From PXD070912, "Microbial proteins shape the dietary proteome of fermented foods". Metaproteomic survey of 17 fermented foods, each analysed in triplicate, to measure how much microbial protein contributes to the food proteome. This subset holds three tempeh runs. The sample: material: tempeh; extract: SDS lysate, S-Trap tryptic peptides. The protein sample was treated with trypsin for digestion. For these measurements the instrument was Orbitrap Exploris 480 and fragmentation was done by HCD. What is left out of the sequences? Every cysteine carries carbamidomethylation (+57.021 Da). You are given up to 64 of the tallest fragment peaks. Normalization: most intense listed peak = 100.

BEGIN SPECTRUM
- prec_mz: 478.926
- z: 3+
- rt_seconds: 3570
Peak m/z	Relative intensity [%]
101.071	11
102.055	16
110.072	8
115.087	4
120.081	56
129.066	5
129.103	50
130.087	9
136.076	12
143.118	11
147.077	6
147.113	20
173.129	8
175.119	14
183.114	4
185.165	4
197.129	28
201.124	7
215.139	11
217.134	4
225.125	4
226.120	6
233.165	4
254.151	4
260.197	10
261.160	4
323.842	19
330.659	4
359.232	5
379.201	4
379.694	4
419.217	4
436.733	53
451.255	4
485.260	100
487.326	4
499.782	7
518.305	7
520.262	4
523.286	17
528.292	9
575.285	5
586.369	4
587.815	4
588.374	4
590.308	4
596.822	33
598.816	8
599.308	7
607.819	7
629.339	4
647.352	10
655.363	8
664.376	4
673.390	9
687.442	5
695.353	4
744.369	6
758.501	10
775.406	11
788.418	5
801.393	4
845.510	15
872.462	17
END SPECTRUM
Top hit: ELFRTDGEQVLK (highly likely) / EIFRTDGEQVLK (less likely)
These differ only by I and L, which have the same mass.
Monoisotopic mass: 1433.7514 Da
Share of listed intensity explained: 39%
Backbone bonds with an ion: 7 of 11
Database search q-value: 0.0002
Order not shown by the fragments: E1-L2, R4-T5, G7-E8, Q9-V10
Identified fragments for the first candidate:
ion	m/z
Q immonium	101.071
a1	102.055
F immonium	120.081
y1-H2O	129.103
y1-NH3	130.087
y1	147.113
a2	215.139
b2-H2O	225.125
y2	260.197
y4	487.326
y9^2	523.286
b4-H2O	528.292
y10-H2O^2	587.815
y10^2	596.822
b5-H2O	629.339
b5	647.352
y6	673.390
b6-H2O	744.369
y7	788.418
b7-H2O	801.393